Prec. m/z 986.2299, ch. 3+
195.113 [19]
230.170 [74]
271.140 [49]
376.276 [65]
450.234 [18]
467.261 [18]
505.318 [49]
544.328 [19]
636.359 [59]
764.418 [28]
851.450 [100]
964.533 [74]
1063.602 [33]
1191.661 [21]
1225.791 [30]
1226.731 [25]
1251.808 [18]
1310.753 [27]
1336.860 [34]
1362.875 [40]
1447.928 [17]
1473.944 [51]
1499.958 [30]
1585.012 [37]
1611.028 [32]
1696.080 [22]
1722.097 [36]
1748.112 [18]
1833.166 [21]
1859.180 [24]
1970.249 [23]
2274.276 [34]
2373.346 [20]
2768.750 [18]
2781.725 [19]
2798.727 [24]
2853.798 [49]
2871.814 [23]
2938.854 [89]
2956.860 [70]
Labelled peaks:
230.17: intact tag
271.14: b3
376.28: y1
467.26: b5-H2O
505.32: y2
544.33: internal-GK(tmt)E
636.36: y3
764.42: y4
851.45: y5
964.53: y6
1063.60: y7
1191.66: y8
1226.73: b10
2274.28: y16
2373.35: y17
Possible sequences: {"VGNLTVVGK(tmt)EPESILQVLSQMEK(tmt)": "99%"}
PTMs: a TMT 6/10/11-plex tag on K9 and a TMT 6/10/11-plex tag on K23
Calculated mass: 2955.6720 Da
Matched intensity: 46%
Bond coverage: 12 of 22
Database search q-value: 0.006
Protein's organism: Homo sapiens
Neutral mass: 2955.668 Da

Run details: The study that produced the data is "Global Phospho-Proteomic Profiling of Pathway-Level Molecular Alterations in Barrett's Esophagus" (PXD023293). Source species: Homo sapiens. Recorded for this sample: material: esophageal biopsy; multiplexed: Barrett's esophagus, paired adjacent normal and non-Barrett's control biopsies. Peptides were generated by digestion with trypsin. These spectra were measured on Q Exactive HF-X. Where isotope peaks gave a fragment's charge, it was converted to its singly charged m/z.